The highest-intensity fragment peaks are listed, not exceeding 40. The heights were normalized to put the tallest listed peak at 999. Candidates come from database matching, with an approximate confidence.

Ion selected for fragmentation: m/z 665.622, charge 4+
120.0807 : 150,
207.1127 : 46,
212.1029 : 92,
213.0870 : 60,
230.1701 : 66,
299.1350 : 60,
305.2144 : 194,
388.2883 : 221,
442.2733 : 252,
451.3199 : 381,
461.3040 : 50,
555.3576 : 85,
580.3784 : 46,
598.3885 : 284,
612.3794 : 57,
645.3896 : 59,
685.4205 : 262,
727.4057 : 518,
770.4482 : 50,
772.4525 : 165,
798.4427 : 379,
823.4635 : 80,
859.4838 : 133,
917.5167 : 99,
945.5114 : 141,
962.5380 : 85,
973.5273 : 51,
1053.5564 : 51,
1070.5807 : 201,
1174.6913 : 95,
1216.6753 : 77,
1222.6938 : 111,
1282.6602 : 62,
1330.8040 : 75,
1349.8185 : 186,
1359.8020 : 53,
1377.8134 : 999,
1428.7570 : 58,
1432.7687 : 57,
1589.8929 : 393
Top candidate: [+304.2071]-HLGDAFK[+304.2071]PDPNSSSFK[+304.2071] 0.99
Modified residues: a TMTpro tag on the N-terminus, a TMTpro tag on K7 and a TMTpro tag on K16; Elemental formula: C102[13C]21H190N24[15N]6O34; Bonds covered: 14 of 15; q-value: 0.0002; From protein: TNF receptor-associated factor (Traf3, A0A0G2K7X2); Residues: 549-564; Precursor neutral mass: 2658.459 Da; Order not shown by the fragments: P8-D9
Fragment matches: 120.0807 (imm(F)) | 212.1029 (internal PN) | 213.0870 (internal PD) | 299.1350 (internal PNS) | 305.2144 (intact tag) | 442.2733 (b1) | 451.3199 (y1) | 555.3576 (b2) | 580.3784 (y2-H2O) | 598.3885 (y2) | 612.3794 (b3) | 645.3896 (internal K[+304.2071]PD) | 685.4205 (y3) | 727.4057 (b4) | 770.4482 (a5) | 772.4525 (y4) | 798.4427 (b5) | 859.4838 (y5) | 917.5167 (a6) | 945.5114 (b6) | 973.5273 (y6) | 1053.5564 (y7-NH3) | 1070.5807 (y7) | 1282.6602 (y9) | 1349.8185 (a7) | 1359.8020 (b7-H2O) | 1377.8134 (b7) | 1589.8929 (b9)

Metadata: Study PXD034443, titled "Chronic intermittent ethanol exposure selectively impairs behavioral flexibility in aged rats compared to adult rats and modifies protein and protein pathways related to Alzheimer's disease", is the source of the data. The sample under study is from Rattus norvegicus. Conditions of this sample: material: hippocampus; time: young adult (8 weeks old at start); tmt mix: ethanol gavage and water gavage rats; fraction: 10. The proteins underwent trypsin digestion. Mass spectrometer used: Q Exactive HF.